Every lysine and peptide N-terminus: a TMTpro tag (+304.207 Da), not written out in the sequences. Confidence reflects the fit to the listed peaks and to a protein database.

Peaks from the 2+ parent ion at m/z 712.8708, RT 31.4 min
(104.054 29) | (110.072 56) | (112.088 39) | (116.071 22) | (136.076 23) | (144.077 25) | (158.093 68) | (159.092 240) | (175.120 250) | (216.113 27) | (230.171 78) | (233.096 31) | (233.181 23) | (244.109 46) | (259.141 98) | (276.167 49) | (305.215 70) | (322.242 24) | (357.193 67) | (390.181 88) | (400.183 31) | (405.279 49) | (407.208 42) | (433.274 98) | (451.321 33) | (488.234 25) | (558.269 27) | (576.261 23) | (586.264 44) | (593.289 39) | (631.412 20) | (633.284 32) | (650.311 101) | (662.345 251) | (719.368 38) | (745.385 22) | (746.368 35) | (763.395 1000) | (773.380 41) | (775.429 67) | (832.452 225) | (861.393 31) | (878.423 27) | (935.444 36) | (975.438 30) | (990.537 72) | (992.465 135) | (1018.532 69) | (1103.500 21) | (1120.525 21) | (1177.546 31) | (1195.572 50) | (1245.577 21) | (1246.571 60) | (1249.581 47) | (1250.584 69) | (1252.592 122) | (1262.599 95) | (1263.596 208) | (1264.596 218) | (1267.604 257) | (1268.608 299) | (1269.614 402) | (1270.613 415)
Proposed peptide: QGGDLGWMTR (secure)
Monoisotopic mass: 1423.7203 Da | Mass error: +4.8 ppm | Share of listed intensity explained: 55% | Organism: Mus musculus | Measured neutral mass: 1423.727 Da | Stretches of unproven order: none
Assigned peaks: 104.054 [immonium M], 112.088 [immonium R-NH3], 158.093 [y1-NH3], 159.092 [immonium W], 175.120 [y1], 216.113 [int(GW-CO)], 233.096 [int(MT)], 244.109 [int(GW)], 259.141 [y2-NH3], 276.167 [y2], 305.215 [intact tag], 357.193 [int(LGW)], 390.181 [y3-NH3], 405.279 [a1], 407.208 [y3], 433.274 [b1], 488.234 [int(LGWM)], 576.261 [y4-NH3], 593.289 [y4], 633.284 [y5-NH3], 650.311 [y5], 662.345 [b4], 745.385 [y6-H2O], 746.368 [y6-NH3], 763.395 [y6], 775.429 [b5], 832.452 [b6], 861.393 [y7-NH3], 878.423 [y7], 935.444 [y8], 975.438 [y9-NH3], 990.537 [a7], 992.465 [y9], 1018.532 [b7]

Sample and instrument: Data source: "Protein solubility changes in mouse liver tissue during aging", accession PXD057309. The sample was taken from Mus musculus. Recorded for this sample: run type: fraction series; material: liver; fraction: 40. The digesting enzyme was trypsin. The measurements used Orbitrap Exploris 480 as the mass spectrometer and HCD for fragmentation.